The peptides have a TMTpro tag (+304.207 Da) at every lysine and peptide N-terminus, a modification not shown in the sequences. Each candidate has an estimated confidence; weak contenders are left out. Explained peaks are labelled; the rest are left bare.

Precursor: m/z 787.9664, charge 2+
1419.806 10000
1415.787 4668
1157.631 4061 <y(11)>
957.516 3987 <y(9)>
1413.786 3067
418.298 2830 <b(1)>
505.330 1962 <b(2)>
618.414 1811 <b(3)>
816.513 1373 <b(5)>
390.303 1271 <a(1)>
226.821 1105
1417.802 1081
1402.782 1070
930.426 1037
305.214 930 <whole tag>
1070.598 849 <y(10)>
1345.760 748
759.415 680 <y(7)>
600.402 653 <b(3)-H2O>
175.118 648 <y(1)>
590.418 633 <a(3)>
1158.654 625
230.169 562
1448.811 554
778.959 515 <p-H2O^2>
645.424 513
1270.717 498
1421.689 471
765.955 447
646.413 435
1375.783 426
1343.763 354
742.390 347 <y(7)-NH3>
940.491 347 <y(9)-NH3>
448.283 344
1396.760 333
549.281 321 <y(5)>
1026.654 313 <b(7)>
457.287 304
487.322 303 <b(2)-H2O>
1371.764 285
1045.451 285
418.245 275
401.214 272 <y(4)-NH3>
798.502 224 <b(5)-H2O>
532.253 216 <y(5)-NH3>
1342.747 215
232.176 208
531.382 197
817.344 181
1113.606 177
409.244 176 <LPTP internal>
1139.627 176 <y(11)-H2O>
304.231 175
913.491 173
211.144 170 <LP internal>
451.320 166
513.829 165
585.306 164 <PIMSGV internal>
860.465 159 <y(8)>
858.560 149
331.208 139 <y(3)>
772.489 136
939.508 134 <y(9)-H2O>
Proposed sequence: ISLPTPIMSGVR
Certainty: high
PTMs: only the fixed ones | Calculated monoisotopic mass: 1573.9186 Da | Precursor mass error: -0.2 ppm | Explained intensity: 45% | Cleavages seen: 8 of 11 | Precursor neutral mass: 1573.918 Da | Order not shown by the fragments: P6-I7, M8-S9, G10-V11

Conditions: Proteolysis: trypsin. Note that the instrument was Orbitrap Fusion Lumos.